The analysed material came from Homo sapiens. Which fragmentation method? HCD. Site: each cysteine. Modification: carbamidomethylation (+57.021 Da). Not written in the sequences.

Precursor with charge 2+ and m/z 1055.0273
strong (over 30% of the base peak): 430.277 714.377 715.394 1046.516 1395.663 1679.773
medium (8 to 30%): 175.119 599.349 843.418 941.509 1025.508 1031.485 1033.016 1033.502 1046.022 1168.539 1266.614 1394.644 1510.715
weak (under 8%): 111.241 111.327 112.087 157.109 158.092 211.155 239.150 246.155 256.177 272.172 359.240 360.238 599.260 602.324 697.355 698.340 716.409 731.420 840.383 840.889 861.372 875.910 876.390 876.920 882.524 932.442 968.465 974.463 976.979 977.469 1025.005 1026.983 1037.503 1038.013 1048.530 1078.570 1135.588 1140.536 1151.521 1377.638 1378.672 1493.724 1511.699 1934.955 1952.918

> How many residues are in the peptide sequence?
Peptide length = 19 residues.

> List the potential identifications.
{"RVLTEDEMGHPEIGDAIAR": "very strong, 99%"}

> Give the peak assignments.
parent-NH3^2 (1046.516), y4 (430.277), b6 (714.377), y13 (1395.663), b15 (1679.773), parent-H2O^2 (1046.022), y9 (941.509), b10 (1168.539), y1 (175.119), b5 (599.349), y12 (1266.614), y14 (1510.715), b12 (1394.644), b7 (843.418), b9 (1031.485), y11 (1135.588), b6-NH3 (697.355), b18 (1934.955), y10 (1078.570), b15^2 M+1 (840.889), y6 (602.324), b12-NH3 (1377.638), b8 (974.463), b15^2 (840.383), b10-NH3 (1151.521), y18 (1952.918), y2 (246.155), y13^2 (698.340), y18^2 (976.979), b17^2 (932.442), y18-NH3^2 (968.465), b2 (256.177), b16^2 (875.910), b2-NH3 (239.150), y3 (359.240), y1-NH3 (158.092), y1-H2O (157.109), imm. R-NH3 (112.087)

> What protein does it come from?
Farnesyl pyrophosphate synthase (FDPS, P14324), residues 92 to 110.

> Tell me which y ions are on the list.
y1, y2, y3, y4, y6, y9, y10, y11, y12, y13, y14 and y18.

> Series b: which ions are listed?
b2, b5, b6, b7, b8, b9, b10, b12, b15, b16, b17 and b18.

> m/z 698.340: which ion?
It is y13^2 at m/z 698.340: the last 13 residues (EMGHPEIGDAIAR), charge 2+.